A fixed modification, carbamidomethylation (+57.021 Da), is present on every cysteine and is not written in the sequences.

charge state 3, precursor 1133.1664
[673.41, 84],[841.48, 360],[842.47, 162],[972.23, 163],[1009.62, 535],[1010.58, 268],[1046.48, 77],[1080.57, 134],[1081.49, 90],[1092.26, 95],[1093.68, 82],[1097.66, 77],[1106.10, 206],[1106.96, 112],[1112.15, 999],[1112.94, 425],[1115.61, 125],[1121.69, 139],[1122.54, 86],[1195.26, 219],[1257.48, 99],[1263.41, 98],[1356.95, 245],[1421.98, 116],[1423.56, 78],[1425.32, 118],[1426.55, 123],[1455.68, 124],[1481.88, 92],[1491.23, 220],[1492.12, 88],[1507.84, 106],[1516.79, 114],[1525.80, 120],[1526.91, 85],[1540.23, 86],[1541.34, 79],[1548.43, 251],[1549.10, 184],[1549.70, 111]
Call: M[Oxidation]TVAHMWFDNQIHEADTTEDQSGATFDKR
ID confidence: fair, 75%
Next best: MTVAHM[Oxidation]WFDNQIHEADTTEDQSGATFDKR (speculative, 15%)
The peaks do not settle the modification site.
Fragment ions, assuming the first: 972.23 (b16²⁺), 1009.62 (y9), 1010.58 (y9 isotope), 1195.26 (b20²⁺), 1263.41 (y22²⁺), 1421.98 (y24²⁺), 1455.68 (y13), 1516.79 (y26-H2O²⁺), 1525.80 (y26²⁺), 1548.43 (b27²⁺)

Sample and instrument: The origin of the sample is Mus musculus. Sample conditions: run type: fraction series; material: brain; extract: whole proteome, in-gel tryptic digest; fraction: 5. Digested with trypsin. The instrument in this experiment was LTQ Orbitrap; ions were fragmented by CID. Fragment tolerance: 0.5 m/z.